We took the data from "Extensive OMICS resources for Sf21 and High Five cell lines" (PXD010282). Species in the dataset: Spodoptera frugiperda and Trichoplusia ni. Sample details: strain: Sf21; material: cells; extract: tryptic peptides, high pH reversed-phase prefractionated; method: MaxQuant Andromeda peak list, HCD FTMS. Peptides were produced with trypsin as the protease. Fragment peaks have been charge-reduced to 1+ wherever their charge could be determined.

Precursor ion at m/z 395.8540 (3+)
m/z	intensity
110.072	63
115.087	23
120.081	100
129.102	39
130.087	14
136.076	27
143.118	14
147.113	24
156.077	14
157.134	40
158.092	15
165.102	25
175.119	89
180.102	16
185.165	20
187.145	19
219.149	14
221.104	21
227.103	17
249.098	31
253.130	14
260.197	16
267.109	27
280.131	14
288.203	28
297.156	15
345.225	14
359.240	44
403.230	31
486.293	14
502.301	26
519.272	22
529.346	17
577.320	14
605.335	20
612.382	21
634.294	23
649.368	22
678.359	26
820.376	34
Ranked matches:
1. VEHWDC[Carbamidomethyl]AIR	near certain, 99%
Modified residues: carbamidomethylation on C6
Bond coverage: 6 of 8
Observed mass: 1184.540 Da
Residues whose order the peaks leave open: V1-H3
Assigned peaks: immonium H 110.072, y1-NH3 158.092, y1 175.119, y2 288.203, y3 359.240, y4 519.272, y5 634.294, y6 820.376